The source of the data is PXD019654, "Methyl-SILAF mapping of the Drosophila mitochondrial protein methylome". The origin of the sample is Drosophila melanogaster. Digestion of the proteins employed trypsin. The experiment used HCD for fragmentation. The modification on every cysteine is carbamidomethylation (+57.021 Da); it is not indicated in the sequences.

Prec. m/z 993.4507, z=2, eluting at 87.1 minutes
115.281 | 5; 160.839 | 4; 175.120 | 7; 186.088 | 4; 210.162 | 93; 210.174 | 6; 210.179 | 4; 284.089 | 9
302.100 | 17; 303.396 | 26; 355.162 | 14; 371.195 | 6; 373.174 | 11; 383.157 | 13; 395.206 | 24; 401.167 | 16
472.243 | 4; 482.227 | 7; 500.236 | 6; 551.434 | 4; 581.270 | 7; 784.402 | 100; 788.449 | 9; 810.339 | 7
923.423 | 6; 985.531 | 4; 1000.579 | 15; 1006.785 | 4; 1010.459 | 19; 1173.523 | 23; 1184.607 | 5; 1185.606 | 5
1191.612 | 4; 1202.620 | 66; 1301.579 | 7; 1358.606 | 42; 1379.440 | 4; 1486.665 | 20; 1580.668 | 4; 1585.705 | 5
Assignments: 175.120 = y1; 284.089 = b3-H2O; 302.100 = b3; 371.195 = internal GDVV; 373.174 = a4; 383.157 = b4-H2O; 395.206 = y3; 401.167 = b4; 472.243 = a5; 482.227 = b5-H2O; 500.236 = b5; 581.270 = y5; 810.339 = y7; 923.423 = y8; 1010.459 = y9; 1173.523 = y10; 1301.579 = y11; 1358.606 = y12; 1486.665 = y13
Peptide call: EGDVVQGQYSLNDADGYR
Reliability: confident, 99%
Next best: none close
PTMs: none
Calculated mass: 1984.8763 Da
Explained intensity: 39%
Bonds covered: 12 of 17
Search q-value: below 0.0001
Protein match: RE04513p (Ccp84Ag, Q8MRD2)
Neutral mass: 1984.887 Da
Residues the ladder does not order: E1-D3, N12-D13, A14-D15, G16-Y17